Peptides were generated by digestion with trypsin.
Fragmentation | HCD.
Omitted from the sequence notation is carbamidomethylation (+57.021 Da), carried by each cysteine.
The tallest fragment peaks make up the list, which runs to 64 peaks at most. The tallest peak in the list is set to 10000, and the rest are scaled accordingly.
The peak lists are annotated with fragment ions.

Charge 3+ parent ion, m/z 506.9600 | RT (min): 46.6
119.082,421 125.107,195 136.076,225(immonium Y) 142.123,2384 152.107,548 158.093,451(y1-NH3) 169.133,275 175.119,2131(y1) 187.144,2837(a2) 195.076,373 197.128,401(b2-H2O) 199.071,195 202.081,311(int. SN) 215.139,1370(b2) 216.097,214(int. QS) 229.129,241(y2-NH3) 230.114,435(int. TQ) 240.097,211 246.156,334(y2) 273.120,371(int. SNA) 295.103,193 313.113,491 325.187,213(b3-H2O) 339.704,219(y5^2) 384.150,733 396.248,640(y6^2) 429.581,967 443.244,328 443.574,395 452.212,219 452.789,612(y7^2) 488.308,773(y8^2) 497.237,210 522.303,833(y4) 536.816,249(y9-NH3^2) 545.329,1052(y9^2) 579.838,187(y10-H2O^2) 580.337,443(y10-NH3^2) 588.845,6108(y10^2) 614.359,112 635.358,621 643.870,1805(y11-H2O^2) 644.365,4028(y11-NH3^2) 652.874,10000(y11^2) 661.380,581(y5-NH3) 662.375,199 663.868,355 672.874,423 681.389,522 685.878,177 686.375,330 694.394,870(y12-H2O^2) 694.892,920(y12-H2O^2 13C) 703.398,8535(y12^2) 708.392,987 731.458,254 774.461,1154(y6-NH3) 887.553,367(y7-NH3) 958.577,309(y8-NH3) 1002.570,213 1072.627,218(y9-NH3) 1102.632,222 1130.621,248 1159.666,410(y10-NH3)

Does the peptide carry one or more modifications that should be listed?
Negative.

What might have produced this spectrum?
ITQSNAILRYIAR (prob. 90%)

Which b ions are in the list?
b2.